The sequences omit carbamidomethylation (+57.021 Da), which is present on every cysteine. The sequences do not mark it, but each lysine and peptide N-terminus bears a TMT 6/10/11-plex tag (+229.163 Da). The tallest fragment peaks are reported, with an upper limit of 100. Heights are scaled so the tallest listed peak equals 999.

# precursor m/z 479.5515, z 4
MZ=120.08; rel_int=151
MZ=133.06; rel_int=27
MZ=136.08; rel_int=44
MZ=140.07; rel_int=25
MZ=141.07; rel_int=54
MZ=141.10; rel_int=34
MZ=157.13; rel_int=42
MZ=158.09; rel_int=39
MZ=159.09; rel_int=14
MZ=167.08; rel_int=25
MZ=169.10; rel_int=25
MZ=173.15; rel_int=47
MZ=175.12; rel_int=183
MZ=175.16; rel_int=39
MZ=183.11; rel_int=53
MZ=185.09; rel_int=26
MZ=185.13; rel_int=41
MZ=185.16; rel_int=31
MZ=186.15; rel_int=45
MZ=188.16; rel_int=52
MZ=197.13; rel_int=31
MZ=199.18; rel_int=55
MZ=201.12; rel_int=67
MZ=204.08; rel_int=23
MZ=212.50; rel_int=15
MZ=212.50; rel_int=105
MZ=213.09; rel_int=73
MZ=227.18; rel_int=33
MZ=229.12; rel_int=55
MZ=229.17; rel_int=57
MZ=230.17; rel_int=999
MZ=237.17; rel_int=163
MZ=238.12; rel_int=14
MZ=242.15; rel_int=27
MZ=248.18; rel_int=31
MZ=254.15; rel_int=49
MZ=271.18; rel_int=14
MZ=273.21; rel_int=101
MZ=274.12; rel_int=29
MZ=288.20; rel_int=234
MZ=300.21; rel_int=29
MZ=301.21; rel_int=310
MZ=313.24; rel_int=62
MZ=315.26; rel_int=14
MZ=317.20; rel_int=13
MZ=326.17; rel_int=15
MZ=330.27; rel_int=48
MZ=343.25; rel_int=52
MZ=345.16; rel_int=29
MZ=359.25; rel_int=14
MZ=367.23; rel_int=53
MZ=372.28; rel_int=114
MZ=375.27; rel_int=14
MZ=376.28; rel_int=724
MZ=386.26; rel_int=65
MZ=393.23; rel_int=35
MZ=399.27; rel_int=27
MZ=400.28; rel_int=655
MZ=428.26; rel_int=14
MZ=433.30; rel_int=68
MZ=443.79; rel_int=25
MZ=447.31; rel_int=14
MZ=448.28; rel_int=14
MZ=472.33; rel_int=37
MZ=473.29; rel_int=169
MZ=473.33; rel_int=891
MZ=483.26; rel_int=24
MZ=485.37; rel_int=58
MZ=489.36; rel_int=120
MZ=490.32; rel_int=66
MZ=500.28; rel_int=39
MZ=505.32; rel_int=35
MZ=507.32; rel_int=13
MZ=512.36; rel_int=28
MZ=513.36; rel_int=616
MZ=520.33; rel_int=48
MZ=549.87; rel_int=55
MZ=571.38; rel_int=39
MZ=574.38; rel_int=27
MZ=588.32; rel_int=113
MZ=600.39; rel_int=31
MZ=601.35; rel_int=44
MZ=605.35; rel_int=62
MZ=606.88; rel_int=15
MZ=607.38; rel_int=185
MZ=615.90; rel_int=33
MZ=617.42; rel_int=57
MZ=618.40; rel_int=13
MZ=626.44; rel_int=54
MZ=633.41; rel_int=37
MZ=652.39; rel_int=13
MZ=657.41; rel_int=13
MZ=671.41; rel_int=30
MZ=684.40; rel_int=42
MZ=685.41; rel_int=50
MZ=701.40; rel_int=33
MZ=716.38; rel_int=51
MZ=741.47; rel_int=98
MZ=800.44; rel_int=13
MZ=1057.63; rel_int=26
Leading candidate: AVLIDKDQTPK
Est. probability: 99%
PTMs: only the fixed ones
Formula: C78[13C]12H154N17[15N]3O24
Theoretical neutral mass: 1914.1758 Da
Protein match: 3-hydroxyisobutyryl-CoA hydrolase, mitochondrial (Hibch, Q8QZS1)
Residues: 347-357
Protein's organism: Mus musculus
Fragment matches:
ion	m/z
LI-CO internal	199.18
ID-CO internal	201.12
LI internal	227.18
ID internal	229.12
tag ion	230.17
y2++	237.17
a1	273.21
b1	301.21
y1-NH3	359.25
a2	372.28
y1	376.28
b2	400.28
DK internal	473.29
y2	473.33
a3	485.37
b3	513.36
b6++	549.87
y3	574.38
DKD internal	588.32
KDQ internal	601.35
b7++	607.38
b4	626.44
b8++	671.41
y4-NH3	685.41
IDKD internal	701.40
DKDQ internal	716.38
b5	741.47
y5-NH3	800.44

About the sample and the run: The sample was sourced from Mus musculus. Recorded for this sample: material: liver. Protein digestion was performed with trypsin. The data come from Q Exactive HF.